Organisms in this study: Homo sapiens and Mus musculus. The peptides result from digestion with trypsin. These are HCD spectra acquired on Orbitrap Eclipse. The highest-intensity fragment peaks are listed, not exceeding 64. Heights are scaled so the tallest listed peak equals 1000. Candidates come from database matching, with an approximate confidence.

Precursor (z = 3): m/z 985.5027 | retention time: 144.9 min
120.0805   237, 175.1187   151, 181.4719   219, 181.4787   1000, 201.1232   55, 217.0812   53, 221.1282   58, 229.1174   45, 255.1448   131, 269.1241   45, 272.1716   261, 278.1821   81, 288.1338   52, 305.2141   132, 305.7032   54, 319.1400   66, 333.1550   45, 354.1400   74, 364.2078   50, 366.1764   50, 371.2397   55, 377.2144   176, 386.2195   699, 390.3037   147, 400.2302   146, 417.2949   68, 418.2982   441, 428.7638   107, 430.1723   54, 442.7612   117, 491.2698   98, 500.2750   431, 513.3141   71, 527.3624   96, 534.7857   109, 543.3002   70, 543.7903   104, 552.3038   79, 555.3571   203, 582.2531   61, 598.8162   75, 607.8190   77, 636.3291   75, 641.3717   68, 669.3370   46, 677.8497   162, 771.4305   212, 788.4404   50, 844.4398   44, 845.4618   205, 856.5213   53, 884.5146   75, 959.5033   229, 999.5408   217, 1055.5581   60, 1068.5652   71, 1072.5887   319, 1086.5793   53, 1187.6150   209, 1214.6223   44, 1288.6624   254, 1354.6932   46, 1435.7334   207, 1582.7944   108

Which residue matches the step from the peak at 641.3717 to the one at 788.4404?
The gap is 147.0687, which matches phenylalanine (F), residue mass 147.0684.

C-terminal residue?
Arginine, written R.

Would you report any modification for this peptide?
Yes. Modification list: a TMTpro tag on the N-terminus.

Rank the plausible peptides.
[TMTpro]-IHTDIDSQGTFFTDLNGFQIQPR
Match confidence: high

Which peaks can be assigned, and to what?
386.22 = b4++, 418.30 = b1, 500.28 = b6++, 1072.59 = y9, 272.17 = y2, 1288.66 = y11, 120.08 = imm. F, 959.50 = y8, 999.54 = b6, 771.43 = b4, 1187.62 = y10, 1435.73 = y12, 845.46 = y7, 555.36 = b2, 377.21 = b4-H2O++, 677.85 = b10-H2O++, 175.12 = y1, 390.30 = a1, 400.23 = y3, 305.21 = whole tag, 255.14 = y2-NH3, 442.76 = b5++, 534.79 = b7-H2O++, 1582.79 = y13, 543.79 = b7++, 491.27 = b6-H2O++, 527.36 = a2, 278.18 = b2++, 607.82 = b8++, 884.51 = b5, 636.33 = b9++, 598.82 = b8-H2O++, 354.14 = internal-HTD, 513.31 = y4, 1068.57 = b7-H2O, 641.37 = y5, 319.14 = internal-NGF, 1055.56 = y9-NH3, 201.12 = internal-DI-CO, 217.08 = internal-TD, 856.52 = a5, 1086.58 = b7, 788.44 = y6, 1354.69 = b10-H2O, 229.12 = internal-DI, 333.16 = internal-GFQ, 1214.62 = b8

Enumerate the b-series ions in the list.
b1, b2, b4, b5, b6, b7, b8 and b9.

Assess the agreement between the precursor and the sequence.
Against the calculated m/z of 985.5038, the error is -1.1 ppm.

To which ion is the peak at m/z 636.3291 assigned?
The peak at m/z 636.3291 is b9++: the first 9 residues (IHTDIDSQG), charge 2+.